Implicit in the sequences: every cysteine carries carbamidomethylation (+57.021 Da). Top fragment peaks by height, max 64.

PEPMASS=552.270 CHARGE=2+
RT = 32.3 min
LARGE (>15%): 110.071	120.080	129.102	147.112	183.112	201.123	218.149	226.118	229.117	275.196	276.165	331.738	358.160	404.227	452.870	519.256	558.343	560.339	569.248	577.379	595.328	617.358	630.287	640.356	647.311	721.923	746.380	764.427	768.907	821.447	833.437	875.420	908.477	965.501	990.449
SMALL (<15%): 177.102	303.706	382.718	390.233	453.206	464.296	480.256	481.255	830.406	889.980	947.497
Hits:
1) LDEVQDWAK, 99%
Calculated mass: 1102.5295 Da
Share of listed intensity explained: 37%
Bonds covered: 8 of 8
Species: Mycolicibacterium smegmatis
Order taken from the database: none
Assigned peaks: 129.102 is y1-H2O, 147.112 is y1, 201.123 is a2, 218.149 is y2, 229.117 is b2, 358.160 is b3, 404.227 is y3, 519.256 is y4, 630.287 is y5-NH3, 647.311 is y5, 746.380 is y6, 875.420 is y7, 990.449 is y8
Further peaks fit a co-eluting peptide: HKVVIIGSGFGGLTAAK (3+, m/z 552.33): 390.233 is y4, 464.296 is b4, 560.339 is y6, 577.379 is b5, 617.358 is y7, 764.427 is y8, 821.447 is y9, 908.477 is y10, 965.501 is y11

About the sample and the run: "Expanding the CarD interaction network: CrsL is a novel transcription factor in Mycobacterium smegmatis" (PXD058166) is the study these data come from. The analysed material came from Mycolicibacterium smegmatis. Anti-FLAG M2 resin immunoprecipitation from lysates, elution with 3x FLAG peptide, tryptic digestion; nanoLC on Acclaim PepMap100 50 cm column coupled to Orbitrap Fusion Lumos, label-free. Sample conditions: material: cells; genotype: ApeB-FLAG; treatment: anhydrotetracycline induction; dose: 10 ng/mL anhydrotetracycline; time: stationary phase (24 h); medium: Middlebrook 7H9 with 0.2% glycerol and 0.05% Tween 80; extract: anti-FLAG immunoprecipitation eluate. Digest: trypsin. Spectra were recorded on Orbitrap Fusion Lumos using HCD fragmentation.